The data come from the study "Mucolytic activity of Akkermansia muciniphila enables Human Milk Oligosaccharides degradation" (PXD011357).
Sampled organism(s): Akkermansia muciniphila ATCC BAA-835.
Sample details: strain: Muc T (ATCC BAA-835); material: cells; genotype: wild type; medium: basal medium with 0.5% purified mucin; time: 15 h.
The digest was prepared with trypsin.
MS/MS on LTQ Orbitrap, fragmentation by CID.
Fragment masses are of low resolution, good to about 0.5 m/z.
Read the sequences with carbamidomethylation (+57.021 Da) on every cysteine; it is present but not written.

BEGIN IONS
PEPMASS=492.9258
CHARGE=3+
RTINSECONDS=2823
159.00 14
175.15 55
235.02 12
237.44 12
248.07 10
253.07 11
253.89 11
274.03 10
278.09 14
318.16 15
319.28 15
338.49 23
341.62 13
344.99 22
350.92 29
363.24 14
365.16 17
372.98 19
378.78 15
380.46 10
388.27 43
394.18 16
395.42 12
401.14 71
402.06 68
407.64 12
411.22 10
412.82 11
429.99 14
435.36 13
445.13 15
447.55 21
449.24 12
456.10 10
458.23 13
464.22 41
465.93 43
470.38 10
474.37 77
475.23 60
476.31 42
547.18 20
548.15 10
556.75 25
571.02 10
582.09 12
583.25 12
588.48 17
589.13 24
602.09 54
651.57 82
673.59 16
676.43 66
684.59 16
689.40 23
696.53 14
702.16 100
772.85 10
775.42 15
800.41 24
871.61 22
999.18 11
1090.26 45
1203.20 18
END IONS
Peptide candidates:
1. MTGAEVLVECLVR 99%
PTMs: only the fixed ones
Elemental formula: C62H109N17O20S2
Precursor error: +5.4 ppm
Matched intensity: 41%
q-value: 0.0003
From protein: Acetolactate synthase (Amuc_1650, B2UM25)
Position in protein: 16-28
Species: Akkermansia muciniphila
Stretches of unproven order: T2-V6
Explained peaks:
| m/z | ion |
|---|---|
| 175.15 | y1 |
| 274.03 | y2 |
| 388.27 | y6++ |
| 401.14 | b8++ |
| 445.13 | y7++ |
| 465.93 | b9++ |
| 547.18 | y4 |
| 589.13 | b6 |
| 602.09 | b11++ |
| 651.57 | b12++ |
| 673.59 | y12++ |
| 676.43 | y5 |
| 702.16 | b7 |
| 775.42 | y6 |
| 1090.26 | b10 |